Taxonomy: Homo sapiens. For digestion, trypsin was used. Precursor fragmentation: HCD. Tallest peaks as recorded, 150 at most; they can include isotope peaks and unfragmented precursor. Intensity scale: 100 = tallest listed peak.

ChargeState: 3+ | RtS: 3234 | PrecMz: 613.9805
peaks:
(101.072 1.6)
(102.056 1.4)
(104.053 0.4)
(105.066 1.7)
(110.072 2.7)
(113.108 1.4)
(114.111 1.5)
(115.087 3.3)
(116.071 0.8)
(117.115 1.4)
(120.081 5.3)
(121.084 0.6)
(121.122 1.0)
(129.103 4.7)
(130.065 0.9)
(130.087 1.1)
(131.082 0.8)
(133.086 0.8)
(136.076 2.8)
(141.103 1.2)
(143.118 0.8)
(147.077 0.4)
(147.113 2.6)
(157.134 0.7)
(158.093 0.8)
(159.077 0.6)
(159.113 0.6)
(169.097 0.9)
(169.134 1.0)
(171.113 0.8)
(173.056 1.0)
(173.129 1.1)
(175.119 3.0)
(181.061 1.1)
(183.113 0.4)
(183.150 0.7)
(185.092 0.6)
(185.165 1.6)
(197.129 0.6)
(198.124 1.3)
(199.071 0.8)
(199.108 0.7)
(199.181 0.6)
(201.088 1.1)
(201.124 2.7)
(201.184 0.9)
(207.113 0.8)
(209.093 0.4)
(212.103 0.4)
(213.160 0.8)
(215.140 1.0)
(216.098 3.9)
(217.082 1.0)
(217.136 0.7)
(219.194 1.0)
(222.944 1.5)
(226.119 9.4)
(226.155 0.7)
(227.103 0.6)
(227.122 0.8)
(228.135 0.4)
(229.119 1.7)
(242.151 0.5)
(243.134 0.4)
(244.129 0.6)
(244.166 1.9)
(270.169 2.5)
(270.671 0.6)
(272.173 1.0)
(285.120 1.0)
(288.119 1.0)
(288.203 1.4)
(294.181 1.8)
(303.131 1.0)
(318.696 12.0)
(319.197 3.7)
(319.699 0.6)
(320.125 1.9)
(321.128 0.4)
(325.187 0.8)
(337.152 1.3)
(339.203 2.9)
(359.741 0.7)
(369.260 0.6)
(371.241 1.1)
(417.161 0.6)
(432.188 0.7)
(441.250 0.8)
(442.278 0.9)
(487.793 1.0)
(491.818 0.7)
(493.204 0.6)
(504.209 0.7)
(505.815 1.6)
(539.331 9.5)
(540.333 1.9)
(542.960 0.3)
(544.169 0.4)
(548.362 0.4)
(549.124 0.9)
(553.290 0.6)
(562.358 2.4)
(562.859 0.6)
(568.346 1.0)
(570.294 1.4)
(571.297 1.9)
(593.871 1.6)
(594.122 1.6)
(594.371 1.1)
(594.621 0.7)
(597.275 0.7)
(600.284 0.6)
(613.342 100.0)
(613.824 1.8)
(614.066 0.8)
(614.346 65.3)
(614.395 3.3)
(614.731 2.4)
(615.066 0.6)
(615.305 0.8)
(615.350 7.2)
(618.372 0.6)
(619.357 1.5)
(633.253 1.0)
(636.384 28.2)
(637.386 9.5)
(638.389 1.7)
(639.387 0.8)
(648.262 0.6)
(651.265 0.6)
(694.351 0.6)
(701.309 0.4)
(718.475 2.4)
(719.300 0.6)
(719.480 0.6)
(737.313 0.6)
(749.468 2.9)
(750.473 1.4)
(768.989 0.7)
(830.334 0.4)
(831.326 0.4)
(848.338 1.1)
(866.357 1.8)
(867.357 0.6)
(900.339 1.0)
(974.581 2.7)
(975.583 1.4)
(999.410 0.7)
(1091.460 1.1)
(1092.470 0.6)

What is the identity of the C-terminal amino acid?
That is arginine (R).

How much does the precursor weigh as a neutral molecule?
Evaluating 3 × (m/z − 1.00728) gives 1838.920 Da.

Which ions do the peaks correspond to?
175.119: y1, 371.241: y3, 442.278: y4, 539.331: y5, 270.169: y5^2, 636.384: y6, 318.696: y6^2, 749.468: y7, 974.581: y9, 487.793: y9^2, 216.098: b2, 303.131: b3, 737.313: b7, 866.357: b8, 1091.460: b10, 158.093: y1-NH3, 619.357: y6-NH3, 199.071: b2-NH3, 285.120: b3-H2O, 432.188: b4-H2O, 648.262: b6-H2O, 719.300: b7-H2O, 848.338: b8-H2O, 141.103: internal PA-CO, 169.097: internal PA, 169.134: internal PV-CO, 197.129: internal PV, 198.124: internal PQ-CO, 199.108: internal EP-CO, 201.088: internal EA, 209.093: internal EP-H2O, 217.082: internal SE, 226.119: internal PQ, 227.103: internal EP, 242.151: internal QL, 288.119: internal SEA, 339.203: internal PQL, 417.161: internal SEAE, 101.072: Imm-Q, 102.056: Imm-E, 120.081: Imm-F, 121.084: Imm-F+i, 227.122: internal PQ+i, 270.671: y5^2+i, 319.197: y6^2+i, 319.699: y6^2+2i, 540.333: y5+i, 637.386: y6+i, 638.389: y6+2i, 639.387: y6+3i, 750.473: y7+i, 867.357: b8+i, 975.583: y9+i, 1092.470: b10+i

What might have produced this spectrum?
- SQSFSEAEPQLPPAPVR	99%

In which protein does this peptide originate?
Tensin-1 (TNS1, Q9HBL0), residues 744 to 760.

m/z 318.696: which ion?
The peak at m/z 318.696 is the ion y6^2, which here means the last 6 residues (PPAPVR), charge 2+.

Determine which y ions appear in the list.
y1, y3, y4, y5, y6, y7 and y9.